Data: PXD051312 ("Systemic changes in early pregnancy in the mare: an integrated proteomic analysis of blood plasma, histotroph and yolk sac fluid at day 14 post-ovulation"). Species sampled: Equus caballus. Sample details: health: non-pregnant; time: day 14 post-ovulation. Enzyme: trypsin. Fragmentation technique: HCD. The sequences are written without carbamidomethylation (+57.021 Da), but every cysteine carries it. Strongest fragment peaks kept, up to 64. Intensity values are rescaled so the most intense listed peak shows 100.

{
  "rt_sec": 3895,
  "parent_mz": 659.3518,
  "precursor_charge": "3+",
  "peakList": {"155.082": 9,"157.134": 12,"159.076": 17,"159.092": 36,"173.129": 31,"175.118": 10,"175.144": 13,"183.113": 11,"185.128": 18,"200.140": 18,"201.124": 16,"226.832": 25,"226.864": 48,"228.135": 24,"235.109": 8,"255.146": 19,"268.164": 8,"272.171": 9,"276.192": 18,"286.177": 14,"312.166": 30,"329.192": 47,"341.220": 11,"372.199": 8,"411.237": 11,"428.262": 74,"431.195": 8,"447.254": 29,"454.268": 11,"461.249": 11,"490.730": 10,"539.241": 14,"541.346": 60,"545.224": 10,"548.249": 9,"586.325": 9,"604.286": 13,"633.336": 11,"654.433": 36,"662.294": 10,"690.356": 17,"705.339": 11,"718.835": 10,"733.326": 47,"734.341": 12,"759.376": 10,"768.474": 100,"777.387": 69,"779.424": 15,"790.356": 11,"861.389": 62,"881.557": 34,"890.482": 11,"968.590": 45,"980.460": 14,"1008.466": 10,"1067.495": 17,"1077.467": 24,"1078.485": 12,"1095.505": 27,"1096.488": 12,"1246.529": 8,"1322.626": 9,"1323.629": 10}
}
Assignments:
  155.08 internal-GP
  159.08 b2
  173.13 internal-SI-CO
  175.12 y1
  183.11 internal-SI-H2O
  200.14 internal-IN-CO
  201.12 internal-SI
  228.14 internal-IN
  235.11 internal-FS
  255.15 y2-NH3
  272.17 y2
  312.17 y3-NH3
  329.19 y3
  341.22 internal-INL
  372.20 b4
  411.24 y4-NH3
  428.26 y4
  431.20 b8^2
  539.24 b10-H2O^2
  541.35 y5
  548.25 b10^2
  604.29 b6
  654.43 y6
  705.34 a7
  733.33 b7
  768.47 y7
  861.39 b8
  881.56 y8
  968.59 y9
  980.46 a9
  1008.47 b9
  1067.50 a10
  1077.47 b10-H2O
  1095.51 b10
  1322.63 b12
  1323.63 b12 13C
Sequence: ASGRTMEQFSINLIVGPR (very strong)
Calculated monoisotopic mass: 1975.0309 Da; Mass error: +1.3 ppm; Bonds covered: 14 of 17; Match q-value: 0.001; Source protein: Inter-alpha-trypsin inhibitor heavy chain H1 (ITIH1, A0A9L0S1S1); Residues: 137-154; Organism: Equus caballus